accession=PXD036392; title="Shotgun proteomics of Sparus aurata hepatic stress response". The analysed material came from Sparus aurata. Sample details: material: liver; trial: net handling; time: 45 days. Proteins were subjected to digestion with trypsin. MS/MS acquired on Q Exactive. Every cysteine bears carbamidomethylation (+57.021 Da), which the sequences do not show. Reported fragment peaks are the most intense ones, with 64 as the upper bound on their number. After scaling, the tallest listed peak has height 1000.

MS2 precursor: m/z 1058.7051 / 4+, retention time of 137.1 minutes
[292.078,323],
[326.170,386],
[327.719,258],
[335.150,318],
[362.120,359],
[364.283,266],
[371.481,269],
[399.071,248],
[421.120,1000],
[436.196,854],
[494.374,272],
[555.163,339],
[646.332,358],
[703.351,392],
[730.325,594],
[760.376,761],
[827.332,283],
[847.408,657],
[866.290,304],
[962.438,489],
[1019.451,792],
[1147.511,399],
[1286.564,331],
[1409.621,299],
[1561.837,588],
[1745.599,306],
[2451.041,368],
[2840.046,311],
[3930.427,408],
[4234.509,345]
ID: CMEPIVYGSVLDNSMFCAGHLQGGVDSCQGDSGGPLTCR
Certainty: strong
Alternative assignments: -
Modifications: only the fixed ones; Error: -2.0 ppm; Bond coverage: 12 of 38; Residues the ladder does not order: C1-M2, P4-V6, Y7-C28, P35-L36, C38-R39
Explained peaks:
| m/z | ion |
|---|---|
| 421.120 | b3 |
| 436.196 | y3 |
| 1019.451 | y10 |
| 760.376 | y7 |
| 847.408 | y8 |
| 730.325 | b6 |
| 962.438 | y9 |
| 1147.511 | y11 |
| 703.351 | y6 |
| 646.332 | y5 |
| 292.078 | b2 |
| 335.150 | y2 |